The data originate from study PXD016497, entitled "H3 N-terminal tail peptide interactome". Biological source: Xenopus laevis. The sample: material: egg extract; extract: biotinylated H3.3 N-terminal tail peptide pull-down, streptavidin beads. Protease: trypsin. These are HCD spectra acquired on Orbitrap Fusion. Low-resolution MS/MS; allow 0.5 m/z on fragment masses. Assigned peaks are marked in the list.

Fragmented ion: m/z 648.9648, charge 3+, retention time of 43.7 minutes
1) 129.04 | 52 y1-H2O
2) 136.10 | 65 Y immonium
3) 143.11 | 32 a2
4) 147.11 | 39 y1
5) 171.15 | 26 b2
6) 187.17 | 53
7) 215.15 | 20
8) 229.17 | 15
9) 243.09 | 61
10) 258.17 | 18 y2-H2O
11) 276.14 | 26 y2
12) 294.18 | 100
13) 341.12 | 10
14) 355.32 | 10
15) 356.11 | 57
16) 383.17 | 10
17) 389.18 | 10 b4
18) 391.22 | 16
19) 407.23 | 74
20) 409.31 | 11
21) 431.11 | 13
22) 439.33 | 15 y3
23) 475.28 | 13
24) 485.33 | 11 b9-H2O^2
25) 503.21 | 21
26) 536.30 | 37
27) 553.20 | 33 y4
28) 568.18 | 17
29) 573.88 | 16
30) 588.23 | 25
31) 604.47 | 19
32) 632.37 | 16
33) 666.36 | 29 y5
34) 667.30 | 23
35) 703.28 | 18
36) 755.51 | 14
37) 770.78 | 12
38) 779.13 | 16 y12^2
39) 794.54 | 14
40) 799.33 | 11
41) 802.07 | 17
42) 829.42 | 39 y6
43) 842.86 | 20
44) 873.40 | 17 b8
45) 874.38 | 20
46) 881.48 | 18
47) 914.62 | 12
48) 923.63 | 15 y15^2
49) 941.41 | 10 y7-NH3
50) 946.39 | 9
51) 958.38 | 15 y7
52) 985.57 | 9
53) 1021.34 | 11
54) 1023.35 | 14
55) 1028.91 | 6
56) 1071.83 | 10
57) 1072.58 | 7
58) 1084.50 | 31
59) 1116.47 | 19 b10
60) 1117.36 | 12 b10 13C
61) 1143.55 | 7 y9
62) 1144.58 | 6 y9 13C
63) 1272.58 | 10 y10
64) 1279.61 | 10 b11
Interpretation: VAMSHFEANEYINYEK, almost certain
Chemical formula: C87H125N21O28S
Calculated monoisotopic mass: 1943.8724 Da
Precursor mass error: +0.1 ppm
Intensity explained: 37%
Backbone bonds with an ion: 13 of 15
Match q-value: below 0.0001
From protein: Aconitate hydratase, mitochondrial (aco2.S, Q6DKB9)
Position in protein: 34-49
Organism: Xenopus laevis